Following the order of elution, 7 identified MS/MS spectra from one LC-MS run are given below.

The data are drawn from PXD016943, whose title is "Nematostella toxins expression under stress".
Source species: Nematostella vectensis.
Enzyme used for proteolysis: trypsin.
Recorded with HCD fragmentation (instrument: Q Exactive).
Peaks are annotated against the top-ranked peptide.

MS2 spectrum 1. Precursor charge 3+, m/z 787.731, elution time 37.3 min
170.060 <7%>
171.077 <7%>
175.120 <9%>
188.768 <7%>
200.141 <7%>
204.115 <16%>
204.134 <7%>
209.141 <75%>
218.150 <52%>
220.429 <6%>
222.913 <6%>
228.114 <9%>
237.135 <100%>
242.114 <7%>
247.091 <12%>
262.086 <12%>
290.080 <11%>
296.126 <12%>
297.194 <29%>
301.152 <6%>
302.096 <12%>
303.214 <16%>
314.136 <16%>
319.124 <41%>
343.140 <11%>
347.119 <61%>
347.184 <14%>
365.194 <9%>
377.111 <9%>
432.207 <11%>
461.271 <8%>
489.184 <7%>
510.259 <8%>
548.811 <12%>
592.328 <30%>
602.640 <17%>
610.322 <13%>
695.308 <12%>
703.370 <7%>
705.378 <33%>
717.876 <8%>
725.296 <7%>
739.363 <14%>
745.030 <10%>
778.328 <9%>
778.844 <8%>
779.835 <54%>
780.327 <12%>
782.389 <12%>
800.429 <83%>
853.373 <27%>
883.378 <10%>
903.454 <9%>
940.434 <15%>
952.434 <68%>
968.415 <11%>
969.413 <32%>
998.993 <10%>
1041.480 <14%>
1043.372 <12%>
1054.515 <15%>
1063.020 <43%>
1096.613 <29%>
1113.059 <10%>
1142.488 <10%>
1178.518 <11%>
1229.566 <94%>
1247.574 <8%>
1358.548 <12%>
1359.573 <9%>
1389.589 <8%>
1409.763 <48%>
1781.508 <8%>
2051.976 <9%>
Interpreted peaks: y_2 +RK at 303.214 | y_6 at 703.370 | y_7 +P at 800.429 | y_10 +PAK at 1096.613 | y_10²⁺ at 548.811 | y_11²⁺ +S at 592.328 | y_13 +PE at 1409.763 | y_13²⁺ at 705.378 | y_18²⁺ at 998.993 | y_19²⁺ +Q at 1063.020 | b_2 +HV at 237.135 | b_3 +Q at 365.194 | b_6 +EC[Carbamidomethyl]A at 725.296 | b_7 +Q at 853.373 | b_8 +V at 952.434 | b_10 +PE at 1178.518 | y_19-NH3²⁺ at 1054.515 | b_3-H2O at 347.184 | b_5-NH3²⁺ at 319.124 | a_2 at 209.141 | int AK at 200.141 | int EC[Carbamidomethyl]-CO at 262.086 | int EC[Carbamidomethyl] at 290.080 | int PES-H2O at 296.126 | int PAK at 297.194 | int PES at 314.136 | int PESPAK at 610.322
Proposed sequence: HVQEC[Carbamidomethyl]AQVPESPAKPSTPDRK (confidence 0.99)

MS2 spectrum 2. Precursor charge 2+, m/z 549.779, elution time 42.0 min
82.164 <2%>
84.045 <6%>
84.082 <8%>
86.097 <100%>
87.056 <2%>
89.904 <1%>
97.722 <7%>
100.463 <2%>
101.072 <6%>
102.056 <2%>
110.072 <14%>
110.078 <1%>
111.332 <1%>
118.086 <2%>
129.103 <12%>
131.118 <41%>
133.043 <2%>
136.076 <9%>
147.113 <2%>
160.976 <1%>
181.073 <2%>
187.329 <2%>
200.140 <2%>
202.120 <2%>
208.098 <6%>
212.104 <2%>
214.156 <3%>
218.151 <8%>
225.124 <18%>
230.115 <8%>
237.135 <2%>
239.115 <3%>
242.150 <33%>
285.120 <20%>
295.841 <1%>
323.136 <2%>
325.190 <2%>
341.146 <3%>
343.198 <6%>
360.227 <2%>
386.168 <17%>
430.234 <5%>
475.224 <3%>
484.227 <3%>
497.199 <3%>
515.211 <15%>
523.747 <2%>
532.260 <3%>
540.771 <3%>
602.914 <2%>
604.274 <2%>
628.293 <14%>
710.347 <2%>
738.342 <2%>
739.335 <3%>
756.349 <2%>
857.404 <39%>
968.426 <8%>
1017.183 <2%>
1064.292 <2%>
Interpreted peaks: y_2 +HE at 285.120 | y_3 +T at 386.168 | y_4 +E at 515.211 | y_5 +I at 628.293 | y_6 +Q at 756.349 | y_7 +T at 857.404 | b_2 +LQ at 242.150 | b_3 +T at 343.198 | y_4-H2O at 497.199 | y_6-H2O at 738.342 | y_6-NH3 at 739.335 | y_8-NH3 at 968.426 | y_8-H2O²⁺ at 484.227 | b_2-NH3 at 225.124 | b_3-H2O at 325.190 | a_2 at 214.156 | parent-H2O²⁺ at 540.771 | int QT-CO at 202.120 | int QT-H2O at 212.104 | int QT at 230.115 | int TH at 239.115 | E-H2O immonium at 84.045 | L/I immonium at 86.097 | Q immonium at 101.072 | E immonium at 102.056 | H immonium at 110.072
Proposed sequence: LQTQIETHE (confidence 0.99)

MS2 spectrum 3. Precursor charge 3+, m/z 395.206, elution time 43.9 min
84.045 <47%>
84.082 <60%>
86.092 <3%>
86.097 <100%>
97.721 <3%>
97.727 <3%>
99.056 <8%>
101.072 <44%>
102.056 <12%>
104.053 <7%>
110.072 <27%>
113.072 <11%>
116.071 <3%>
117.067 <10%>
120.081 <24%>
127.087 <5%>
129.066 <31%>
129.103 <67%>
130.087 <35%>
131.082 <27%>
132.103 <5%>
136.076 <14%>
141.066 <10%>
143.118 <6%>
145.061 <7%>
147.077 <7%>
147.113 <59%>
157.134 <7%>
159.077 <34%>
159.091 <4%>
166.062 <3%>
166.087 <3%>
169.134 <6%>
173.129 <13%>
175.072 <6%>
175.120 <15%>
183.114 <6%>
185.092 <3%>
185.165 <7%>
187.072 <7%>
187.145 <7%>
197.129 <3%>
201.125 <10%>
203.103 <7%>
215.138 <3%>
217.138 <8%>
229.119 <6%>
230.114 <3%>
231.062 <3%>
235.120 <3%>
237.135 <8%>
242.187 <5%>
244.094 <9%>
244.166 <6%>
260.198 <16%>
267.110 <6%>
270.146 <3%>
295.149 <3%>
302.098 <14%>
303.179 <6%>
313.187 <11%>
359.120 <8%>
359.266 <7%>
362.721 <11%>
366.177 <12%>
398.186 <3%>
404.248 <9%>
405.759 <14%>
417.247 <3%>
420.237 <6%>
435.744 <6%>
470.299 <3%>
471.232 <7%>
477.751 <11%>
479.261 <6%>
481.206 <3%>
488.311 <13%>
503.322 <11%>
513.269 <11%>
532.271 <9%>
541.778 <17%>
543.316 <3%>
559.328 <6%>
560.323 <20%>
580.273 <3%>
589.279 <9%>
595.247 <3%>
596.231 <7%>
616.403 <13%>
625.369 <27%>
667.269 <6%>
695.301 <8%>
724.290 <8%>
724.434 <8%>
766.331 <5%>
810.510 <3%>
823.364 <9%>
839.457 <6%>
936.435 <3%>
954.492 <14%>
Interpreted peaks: y_1 +K at 147.113 | y_2 +L at 260.198 | y_3 +V at 359.266 | y_4 +E at 488.311 | y_5 +H at 625.369 | y_5²⁺ at 313.187 | y_6 +V at 724.434 | y_6²⁺ at 362.721 | y_7 +D at 839.457 | y_7²⁺ at 420.237 | y_8 +D at 954.492 | y_8²⁺ at 477.751 | y_9²⁺ +A at 513.269 | y_10²⁺ +G at 541.778 | b_2 +TG at 159.077 | b_3 +A at 230.114 | y_1-H2O at 129.103 | y_1-NH3 at 130.087 | y_2-H2O at 242.187 | y_4-H2O at 470.299 | b_2-H2O at 141.066 | a_2 at 131.082 | int GAD at 244.094 | int ADD at 302.098 | int GADD at 359.120 | int VHE at 366.177 | int HEVL at 479.261 | int DVHE at 481.206 | E-H2O immonium at 84.045 | K-NH3 immonium at 84.082 | L/I immonium at 86.097 | E immonium at 102.056 | H immonium at 110.072
Proposed sequence: TGADDVHEVLK (confidence 0.99)

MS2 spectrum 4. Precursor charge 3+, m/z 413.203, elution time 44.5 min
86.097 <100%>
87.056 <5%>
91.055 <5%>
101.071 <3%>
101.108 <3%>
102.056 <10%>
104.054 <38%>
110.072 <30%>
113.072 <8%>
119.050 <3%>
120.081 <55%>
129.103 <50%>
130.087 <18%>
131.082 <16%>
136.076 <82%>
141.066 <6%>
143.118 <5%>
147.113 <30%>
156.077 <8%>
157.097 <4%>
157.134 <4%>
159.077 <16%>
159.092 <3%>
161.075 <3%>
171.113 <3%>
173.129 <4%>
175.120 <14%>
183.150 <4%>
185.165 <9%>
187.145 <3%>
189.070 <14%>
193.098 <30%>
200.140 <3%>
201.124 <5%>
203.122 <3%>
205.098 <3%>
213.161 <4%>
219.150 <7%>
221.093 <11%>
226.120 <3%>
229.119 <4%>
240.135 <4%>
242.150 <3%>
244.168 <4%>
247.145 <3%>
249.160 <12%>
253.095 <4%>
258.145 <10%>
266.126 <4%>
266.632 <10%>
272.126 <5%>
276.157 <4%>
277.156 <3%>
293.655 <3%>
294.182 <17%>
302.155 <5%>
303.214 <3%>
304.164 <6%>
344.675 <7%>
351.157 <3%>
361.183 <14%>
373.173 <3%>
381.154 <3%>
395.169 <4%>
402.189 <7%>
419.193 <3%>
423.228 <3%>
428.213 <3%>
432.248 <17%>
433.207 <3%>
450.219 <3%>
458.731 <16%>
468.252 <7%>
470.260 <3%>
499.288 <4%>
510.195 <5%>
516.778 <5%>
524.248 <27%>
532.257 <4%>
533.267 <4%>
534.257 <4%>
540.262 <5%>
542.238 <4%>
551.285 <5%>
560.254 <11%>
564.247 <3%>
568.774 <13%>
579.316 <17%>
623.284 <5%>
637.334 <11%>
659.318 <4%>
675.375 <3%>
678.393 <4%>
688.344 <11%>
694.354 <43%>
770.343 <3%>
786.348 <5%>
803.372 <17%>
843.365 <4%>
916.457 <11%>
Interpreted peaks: y_1 +K at 147.113 | y_2 +F at 294.182 | y_3 +E at 423.228 | y_4 +Q at 551.285 | y_5 +H at 688.344 | y_5²⁺ at 344.675 | y_6 +D at 803.372 | y_6²⁺ at 402.189 | y_7 +L at 916.457 | y_7²⁺ at 458.731 | y_8²⁺ +Y at 540.262 | y_9²⁺ +G at 568.774 | b_2 +TG at 159.077 | y_1-H2O at 129.103 | y_1-NH3 at 130.087 | y_2-NH3 at 277.156 | y_4-NH3 at 534.257 | y_6-NH3 at 786.348 | y_7-NH3²⁺ at 450.219 | b_2-H2O at 141.066 | a_2 at 131.082 | int GY-CO at 193.098 | int LD-CO at 201.124 | int GY at 221.093 | int LD at 229.119 | int DH at 253.095 | int HQ at 266.126 | int DHQ at 381.154 | int HQE at 395.169 | int DHQE at 510.195 | int HQEF at 542.238 | L/I immonium at 86.097 | Q immonium at 101.071 | K immonium at 101.108 | E immonium at 102.056 | H immonium at 110.072 | F immonium at 120.081 | Y immonium at 136.076
Proposed sequence: TGYLDHQEFK (confidence 0.99)

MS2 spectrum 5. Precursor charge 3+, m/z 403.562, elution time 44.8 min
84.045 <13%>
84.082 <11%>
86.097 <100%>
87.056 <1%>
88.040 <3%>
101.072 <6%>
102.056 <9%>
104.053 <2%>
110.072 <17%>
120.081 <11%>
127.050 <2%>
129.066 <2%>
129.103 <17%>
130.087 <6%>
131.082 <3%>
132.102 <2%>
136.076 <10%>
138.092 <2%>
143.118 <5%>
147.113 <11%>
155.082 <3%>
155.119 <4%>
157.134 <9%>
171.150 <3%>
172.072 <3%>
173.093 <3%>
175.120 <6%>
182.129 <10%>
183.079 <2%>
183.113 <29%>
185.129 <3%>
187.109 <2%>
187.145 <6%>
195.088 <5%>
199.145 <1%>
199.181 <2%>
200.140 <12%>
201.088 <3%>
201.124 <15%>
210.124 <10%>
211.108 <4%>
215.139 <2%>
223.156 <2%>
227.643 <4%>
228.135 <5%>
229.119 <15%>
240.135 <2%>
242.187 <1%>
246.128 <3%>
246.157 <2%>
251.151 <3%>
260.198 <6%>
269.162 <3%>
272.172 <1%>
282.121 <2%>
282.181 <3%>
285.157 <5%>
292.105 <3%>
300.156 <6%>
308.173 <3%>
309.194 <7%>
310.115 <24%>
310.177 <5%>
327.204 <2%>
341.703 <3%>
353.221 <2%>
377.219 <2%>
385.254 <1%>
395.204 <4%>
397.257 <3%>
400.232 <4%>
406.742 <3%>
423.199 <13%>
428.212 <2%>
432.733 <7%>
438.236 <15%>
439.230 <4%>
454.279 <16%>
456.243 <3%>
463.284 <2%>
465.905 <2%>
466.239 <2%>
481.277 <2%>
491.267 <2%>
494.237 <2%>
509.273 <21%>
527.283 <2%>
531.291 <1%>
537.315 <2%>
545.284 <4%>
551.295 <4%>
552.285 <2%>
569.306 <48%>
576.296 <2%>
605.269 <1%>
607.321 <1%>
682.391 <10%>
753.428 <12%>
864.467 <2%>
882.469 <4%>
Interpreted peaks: y_1 +K at 147.113 | y_2 +I at 260.198 | y_3 +H at 397.257 | y_4 +G at 454.279 | y_4²⁺ at 227.643 | y_5 +D at 569.306 | y_5²⁺ at 285.157 | y_6 +I at 682.391 | y_7 +A at 753.428 | y_7²⁺ at 377.219 | y_8 +E at 882.469 | b_2 +QV at 228.135 | b_3 +V at 327.204 | b_4 +E at 456.243 | b_5 +A at 527.283 | y_1-H2O at 129.103 | y_1-NH3 at 130.087 | y_2-H2O at 242.187 | y_5-H2O at 551.295 | y_5-NH3 at 552.285 | y_8-H2O at 864.467 | y_8-H2O²⁺ at 432.733 | b_2-H2O at 210.124 | b_2-NH3 at 211.108 | b_3-H2O at 309.194 | b_3-NH3 at 310.177 | b_4-H2O at 438.236 | b_5-H2O at 509.273 | b_9-H2O²⁺ at 466.239 | a_1 at 101.072 | a_2 at 200.140 | int AI-CO at 157.134 | int VV-CO at 171.150 | int EA-CO at 173.093 | int EA-H2O at 183.079 | int AI at 185.129 | int GH at 195.088 | int VV at 199.145 | int EA at 201.088 | int VE-CO at 201.124 | int HI-CO at 223.156 | int VE at 229.119 | int HI at 251.151 | int VEA at 300.156 | int GHI at 308.173 | int DGH at 310.115 | int IDGH at 423.199 | E-H2O immonium at 84.045 | K-NH3 immonium at 84.082 | L/I immonium at 86.097 | D immonium at 88.040 | E immonium at 102.056 | H immonium at 110.072
Proposed sequence: QVVEAIDGHIK (confidence 0.99)

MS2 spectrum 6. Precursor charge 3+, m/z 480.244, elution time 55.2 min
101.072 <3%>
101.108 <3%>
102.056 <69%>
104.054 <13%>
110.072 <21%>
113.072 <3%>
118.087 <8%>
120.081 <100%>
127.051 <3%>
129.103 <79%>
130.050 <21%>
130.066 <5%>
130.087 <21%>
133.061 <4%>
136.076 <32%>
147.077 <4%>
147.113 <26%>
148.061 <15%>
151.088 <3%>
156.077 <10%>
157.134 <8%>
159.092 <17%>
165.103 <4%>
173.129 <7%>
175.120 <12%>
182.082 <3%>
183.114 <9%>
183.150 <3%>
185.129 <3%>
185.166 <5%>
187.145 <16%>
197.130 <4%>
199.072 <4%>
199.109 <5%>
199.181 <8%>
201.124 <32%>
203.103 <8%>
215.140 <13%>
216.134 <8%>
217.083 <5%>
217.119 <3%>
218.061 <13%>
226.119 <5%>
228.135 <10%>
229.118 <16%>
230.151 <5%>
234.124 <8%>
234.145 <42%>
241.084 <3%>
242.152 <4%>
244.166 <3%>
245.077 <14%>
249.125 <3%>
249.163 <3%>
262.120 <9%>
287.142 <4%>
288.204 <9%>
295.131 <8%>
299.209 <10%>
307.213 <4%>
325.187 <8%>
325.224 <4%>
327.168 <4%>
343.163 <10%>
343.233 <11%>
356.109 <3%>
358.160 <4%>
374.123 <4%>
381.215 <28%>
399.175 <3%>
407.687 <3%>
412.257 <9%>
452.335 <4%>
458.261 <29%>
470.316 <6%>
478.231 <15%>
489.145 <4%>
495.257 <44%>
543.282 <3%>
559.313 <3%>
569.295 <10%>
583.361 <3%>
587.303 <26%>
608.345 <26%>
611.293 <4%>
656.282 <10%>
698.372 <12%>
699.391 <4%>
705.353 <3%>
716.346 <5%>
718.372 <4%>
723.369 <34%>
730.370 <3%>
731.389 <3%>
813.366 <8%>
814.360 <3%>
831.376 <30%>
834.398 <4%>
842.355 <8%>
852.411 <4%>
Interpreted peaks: y_1 +K at 147.113 | y_2 +S at 234.145 | y_3 +F at 381.215 | y_4 +N at 495.257 | y_5 +L at 608.345 | y_6 +D at 723.369 | y_7 +E at 852.411 | b_2 +KT at 230.151 | b_3 +I at 343.233 | b_4 +D at 458.261 | b_5 +E at 587.303 | b_6 +E at 716.346 | b_7 +D at 831.376 | y_1-H2O at 129.103 | y_1-NH3 at 130.087 | y_2-H2O at 216.134 | y_2-NH3 at 217.119 | y_4-NH3 at 478.231 | y_6-H2O at 705.353 | y_7-H2O at 834.398 | b_3-H2O at 325.224 | b_5-H2O at 569.295 | b_7-H2O at 813.366 | a_1 at 101.108 | a_5 at 559.313 | int TI-CO at 187.145 | int TI-H2O at 197.130 | int ID-CO at 201.124 | int TI at 215.140 | int DE-CO at 217.083 | int LN at 228.135 | int ID at 229.118 | int NF-CO at 234.124 | int DE at 245.077 | int NF at 262.120 | int DLN at 343.163 | int DEE-H2O at 356.109 | int IDE at 358.160 | int DEE at 374.123 | int DEED at 489.145 | E immonium at 102.056 | F immonium at 120.081
Proposed sequence: KTIDEEDLNFSK (confidence 0.99)

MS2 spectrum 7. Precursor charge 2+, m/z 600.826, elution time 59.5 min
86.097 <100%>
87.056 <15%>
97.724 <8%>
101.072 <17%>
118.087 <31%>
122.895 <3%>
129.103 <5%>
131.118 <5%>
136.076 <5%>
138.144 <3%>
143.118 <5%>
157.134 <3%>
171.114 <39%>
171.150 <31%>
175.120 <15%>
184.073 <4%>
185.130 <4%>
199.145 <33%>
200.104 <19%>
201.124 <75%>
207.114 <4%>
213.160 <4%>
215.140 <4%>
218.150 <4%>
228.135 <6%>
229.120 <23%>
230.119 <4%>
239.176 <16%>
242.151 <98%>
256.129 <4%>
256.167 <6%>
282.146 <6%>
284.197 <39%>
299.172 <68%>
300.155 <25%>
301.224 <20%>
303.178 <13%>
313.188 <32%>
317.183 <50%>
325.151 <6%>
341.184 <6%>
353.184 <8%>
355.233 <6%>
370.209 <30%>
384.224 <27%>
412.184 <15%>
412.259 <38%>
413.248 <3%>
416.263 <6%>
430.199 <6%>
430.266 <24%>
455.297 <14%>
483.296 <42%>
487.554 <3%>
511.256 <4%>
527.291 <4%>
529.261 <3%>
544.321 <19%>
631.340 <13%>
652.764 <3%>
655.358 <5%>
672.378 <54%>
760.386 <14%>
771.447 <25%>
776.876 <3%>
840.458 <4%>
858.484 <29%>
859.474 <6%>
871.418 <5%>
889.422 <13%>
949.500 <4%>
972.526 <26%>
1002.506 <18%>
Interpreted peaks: y_1 +R at 175.120 | y_2 +Q at 303.178 | y_3 +L at 416.263 | y_4 +Q at 544.321 | y_5 +Q at 672.378 | y_6 +V at 771.447 | y_7 +S at 858.484 | y_8 +N at 972.526 | b_2 +DL at 229.120 | b_4 +NS at 430.199 | b_5 +V at 529.261 | y_4-NH3 at 527.291 | y_5-NH3 at 655.358 | y_7-H2O at 840.458 | b_3-H2O at 325.151 | b_4-H2O at 412.184 | b_5-H2O at 511.256 | a_2 at 201.124 | int QQL at 370.209 | L/I immonium at 86.097 | N immonium at 87.056 | Q immonium at 101.072
Proposed sequence: DLNSVQQLQR (confidence 0.99)